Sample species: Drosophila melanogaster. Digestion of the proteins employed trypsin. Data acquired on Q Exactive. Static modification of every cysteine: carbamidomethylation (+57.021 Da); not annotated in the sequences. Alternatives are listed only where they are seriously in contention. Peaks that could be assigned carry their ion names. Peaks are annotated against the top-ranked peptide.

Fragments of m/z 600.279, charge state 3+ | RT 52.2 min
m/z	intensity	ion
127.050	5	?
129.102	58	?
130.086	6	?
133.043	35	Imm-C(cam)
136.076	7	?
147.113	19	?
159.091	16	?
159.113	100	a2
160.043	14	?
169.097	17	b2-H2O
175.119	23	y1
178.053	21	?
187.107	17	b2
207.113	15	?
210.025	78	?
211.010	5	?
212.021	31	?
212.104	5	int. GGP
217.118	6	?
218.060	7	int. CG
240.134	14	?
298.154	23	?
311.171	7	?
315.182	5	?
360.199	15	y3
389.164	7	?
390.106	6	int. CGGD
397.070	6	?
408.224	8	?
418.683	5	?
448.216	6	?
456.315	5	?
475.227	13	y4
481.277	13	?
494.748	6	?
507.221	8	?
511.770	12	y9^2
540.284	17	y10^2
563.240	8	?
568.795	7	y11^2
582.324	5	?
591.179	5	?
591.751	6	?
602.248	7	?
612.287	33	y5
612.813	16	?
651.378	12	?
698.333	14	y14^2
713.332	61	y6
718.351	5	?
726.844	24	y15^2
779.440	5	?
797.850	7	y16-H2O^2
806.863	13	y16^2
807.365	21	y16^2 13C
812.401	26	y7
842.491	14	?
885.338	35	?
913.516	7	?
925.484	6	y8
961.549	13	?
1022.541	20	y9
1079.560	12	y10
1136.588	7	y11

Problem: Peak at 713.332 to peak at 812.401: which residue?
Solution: Here the gap is 99.069, a match for valine (V) with its residue mass of 99.068.

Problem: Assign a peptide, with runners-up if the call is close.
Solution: SVCGGDSGGPLVTHDNAR
Assignment confidence: 99%
Next best: none